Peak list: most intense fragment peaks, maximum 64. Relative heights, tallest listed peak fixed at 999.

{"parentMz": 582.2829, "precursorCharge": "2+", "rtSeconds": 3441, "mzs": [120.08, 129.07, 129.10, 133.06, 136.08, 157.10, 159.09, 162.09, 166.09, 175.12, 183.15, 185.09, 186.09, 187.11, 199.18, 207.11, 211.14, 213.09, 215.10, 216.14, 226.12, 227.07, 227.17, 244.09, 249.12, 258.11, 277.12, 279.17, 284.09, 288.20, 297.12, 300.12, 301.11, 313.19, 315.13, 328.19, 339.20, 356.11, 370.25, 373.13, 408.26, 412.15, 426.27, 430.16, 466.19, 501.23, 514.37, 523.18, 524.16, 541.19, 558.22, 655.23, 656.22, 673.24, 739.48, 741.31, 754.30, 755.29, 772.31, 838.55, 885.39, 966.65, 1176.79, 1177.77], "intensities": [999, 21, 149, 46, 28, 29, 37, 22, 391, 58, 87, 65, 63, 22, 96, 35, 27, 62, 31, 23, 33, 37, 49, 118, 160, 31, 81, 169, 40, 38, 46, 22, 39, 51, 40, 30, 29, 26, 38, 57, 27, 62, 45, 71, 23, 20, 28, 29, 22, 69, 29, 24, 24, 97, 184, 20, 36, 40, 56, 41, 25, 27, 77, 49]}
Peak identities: imm F 120.08 | y1 166.09 | internal DV-CO 187.11 | internal LL-CO 199.18 | internal DV 215.10 | b2-NH3 227.07 | internal LL 227.17 | b2 244.09 | internal QE 258.11 | y2 279.17 | internal QEG-H2O 297.12 | internal GQD 301.11 | internal QEG 315.13 | internal DVL 328.19 | b3-NH3 356.11 | b3 373.13 | b4-H2O 412.15 | b4 430.16 | b5-NH3 541.19 | b5 558.22 | b6-H2O 655.23 | b6-NH3 656.22 | b6 673.24 | b7-H2O 754.30 | b7-NH3 755.29 | b7 772.31 | b8 885.39
Putative peptide: DQEGQDVLLF
Est. probability: 99%
Competing matches: none close
Modified residues: none
Formula: C51H78N12O19
Cleavages seen: 8 of 9
Source protein: ATP synthase F(1) complex catalytic subunit beta, mitochondrial (Atp5f1b, P56480)
Location: 295-304
Organism: Mus musculus
Precursor neutral mass: 1162.551 Da
Specificity: one end was not made by the enzyme

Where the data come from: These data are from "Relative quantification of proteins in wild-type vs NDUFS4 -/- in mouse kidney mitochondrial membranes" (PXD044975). Material from Mus musculus was analysed. The study examines how loss of complex I subunit NDUFS4, in a mouse model of Leigh syndrome, affects complex I structure, assembly and function. This dataset gives label-free relative quantification of proteins in kidney mitochondrial membranes from wild-type and ndufs4 knockout littermates, with repeated injections of one sample per genotype. Conditions of this sample: material: kidney mitochondrial membranes; genotype: wild type; health: healthy; time: age 4-5 weeks. Digestion: trypsin. Spectra from Q Exactive HF, fragmentation method HCD.